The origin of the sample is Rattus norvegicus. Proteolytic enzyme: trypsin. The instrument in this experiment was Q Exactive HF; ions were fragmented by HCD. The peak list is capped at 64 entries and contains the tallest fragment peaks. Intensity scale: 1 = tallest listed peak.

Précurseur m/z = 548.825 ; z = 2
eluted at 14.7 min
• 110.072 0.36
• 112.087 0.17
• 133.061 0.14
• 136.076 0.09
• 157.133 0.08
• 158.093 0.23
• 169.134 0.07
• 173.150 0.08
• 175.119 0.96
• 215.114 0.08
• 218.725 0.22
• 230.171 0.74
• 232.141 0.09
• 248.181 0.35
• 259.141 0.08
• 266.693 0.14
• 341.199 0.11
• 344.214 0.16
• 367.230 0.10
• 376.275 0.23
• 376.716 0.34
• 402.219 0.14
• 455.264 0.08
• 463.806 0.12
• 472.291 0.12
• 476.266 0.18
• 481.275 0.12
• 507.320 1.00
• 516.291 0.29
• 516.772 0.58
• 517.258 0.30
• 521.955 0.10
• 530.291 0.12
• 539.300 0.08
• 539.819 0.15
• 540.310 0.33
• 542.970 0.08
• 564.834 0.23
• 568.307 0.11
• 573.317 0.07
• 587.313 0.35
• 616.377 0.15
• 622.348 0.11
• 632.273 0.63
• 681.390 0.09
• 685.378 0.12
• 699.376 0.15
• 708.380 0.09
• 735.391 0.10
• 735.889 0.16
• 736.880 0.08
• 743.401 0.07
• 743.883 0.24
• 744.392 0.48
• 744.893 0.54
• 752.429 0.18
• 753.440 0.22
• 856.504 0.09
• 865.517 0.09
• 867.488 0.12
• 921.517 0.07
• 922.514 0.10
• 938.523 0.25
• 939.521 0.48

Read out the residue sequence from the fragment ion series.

A precursor at m/z 548.825 with charge 2+ means a neutral mass of 1095.635 Da.

With water plus a proton (19.018) as the starting point, the y ladder from the C-terminus reads:
y1 175.119: +156.101 = R
y2 232.141: +57.022 = G
y? 616.377: +384.236 = a stretch that the mass alone does not identify
y? 753.440: +137.063 = H
Subtract the last y ion from the whole peptide (MH+): 343.20 = N with the terminal +229.16

b series, read from the N-terminus, beginning at a proton (1.007):
b1 344.214: +343.207 = N with the terminal +229.16
b2 481.275: +137.061 = H
b3 568.307: +87.032 = S
b4 681.390: +113.083 = L/I
b5 752.429: +71.039 = A
b6 865.517: +113.088 = L/I
Difference between MH+ less water and the last b ion: 213.12 = maybe G + R, or N + V; order not shown

The matching peptide is [TMT6plex]-NHSLALGR; 1095.635 Da is its calculated mass. These steps cannot tell L from I.

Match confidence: 99%
Peak identities: [(175.119, "y1"), (232.141, "y2"), (616.377, "y6"), (753.440, "y7"), (344.214, "b1"), (481.275, "b2"), (568.307, "b3"), (681.390, "b4"), (341.199, "b4(2+)"), (752.429, "b5"), (376.716, "b5(2+)"), (865.517, "b6"), (158.093, "y1-NH3"), (215.114, "y2-NH3"), (539.819, "parent-H2O(2+)"), (540.310, "parent-NH3(2+)"), (110.072, "imm. H"), (112.087, "imm. R-NH3"), (230.171, "cleaved tag")]